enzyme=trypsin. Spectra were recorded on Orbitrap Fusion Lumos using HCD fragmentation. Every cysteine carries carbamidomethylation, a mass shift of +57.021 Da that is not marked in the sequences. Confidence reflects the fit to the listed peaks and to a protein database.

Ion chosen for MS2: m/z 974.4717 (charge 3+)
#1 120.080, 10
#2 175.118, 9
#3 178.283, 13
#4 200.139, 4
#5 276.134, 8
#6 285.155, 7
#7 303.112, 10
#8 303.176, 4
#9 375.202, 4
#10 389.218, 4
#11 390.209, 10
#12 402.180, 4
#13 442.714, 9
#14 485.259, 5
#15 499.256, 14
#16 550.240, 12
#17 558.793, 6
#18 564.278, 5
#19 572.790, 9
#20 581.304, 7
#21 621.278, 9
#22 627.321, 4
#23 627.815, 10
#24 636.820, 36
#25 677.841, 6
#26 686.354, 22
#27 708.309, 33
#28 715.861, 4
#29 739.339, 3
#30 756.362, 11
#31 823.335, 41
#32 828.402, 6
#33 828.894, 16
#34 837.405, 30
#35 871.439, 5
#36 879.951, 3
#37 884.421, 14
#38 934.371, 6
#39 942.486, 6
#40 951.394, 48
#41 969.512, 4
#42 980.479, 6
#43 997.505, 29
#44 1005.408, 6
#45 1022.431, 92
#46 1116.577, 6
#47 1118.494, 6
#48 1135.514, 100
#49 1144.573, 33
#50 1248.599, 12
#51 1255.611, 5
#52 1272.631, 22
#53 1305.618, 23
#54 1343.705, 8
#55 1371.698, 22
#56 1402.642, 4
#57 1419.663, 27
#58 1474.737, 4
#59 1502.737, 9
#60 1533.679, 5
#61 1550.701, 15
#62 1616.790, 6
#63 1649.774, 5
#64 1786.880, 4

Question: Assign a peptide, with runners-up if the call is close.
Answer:
* QDQRVEQLFQVMNGILAQDSACSQR (confidence 0.99)

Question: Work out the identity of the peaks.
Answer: [(120.08, "F immonium"), (175.12, "y1"), (276.13, "internal-FQ"), (285.16, "internal-NGI"), (303.11, "internal-MNG"), (303.18, "y2"), (375.20, "internal-FQV"), (389.22, "internal-QLF"), (390.21, "y3"), (402.18, "internal-VMNG"), (442.71, "b7^2+"), (499.26, "b8^2+"), (550.24, "y4"), (564.28, "b9-NH3^2+"), (572.79, "b9^2+"), (621.28, "y5"), (627.32, "b5"), (627.82, "b10-H2O^2+"), (636.82, "b10^2+"), (677.84, "b11-NH3^2+"), (686.35, "b11^2+"), (708.31, "y6"), (739.34, "b6-NH3"), (756.36, "b6"), (823.34, "y7"), (828.40, "b14-H2O^2+"), (828.89, "b14-NH3^2+"), (837.41, "b14^2+"), (884.42, "b7"), (934.37, "y8-NH3"), (951.39, "y8"), (969.51, "a8"), (980.48, "b8-NH3"), (997.51, "b8"), (1005.41, "y9-NH3"), (1022.43, "y9"), (1116.58, "a9"), (1118.49, "y10-NH3"), (1135.51, "y10"), (1144.57, "b9"), (1248.60, "y11"), (1255.61, "b10-NH3"), (1272.63, "b10"), (1305.62, "y12"), (1343.71, "a11"), (1371.70, "b11"), (1402.64, "y13-NH3"), (1419.66, "y13"), (1474.74, "a12"), (1502.74, "b12"), (1533.68, "y14-NH3"), (1550.70, "y14"), (1616.79, "b13"), (1649.77, "y15"), (1786.88, "b15")]

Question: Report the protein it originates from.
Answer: DNA-dependent protein kinase catalytic subunit (PRKDC, P78527), residues 3760 to 3784.

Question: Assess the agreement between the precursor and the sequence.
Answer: The calculated m/z comes out at 974.4713, for an error of +0.4 ppm.

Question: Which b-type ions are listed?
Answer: b5, b6, b7, b8, b9, b10, b11, b12, b13, b14 and b15.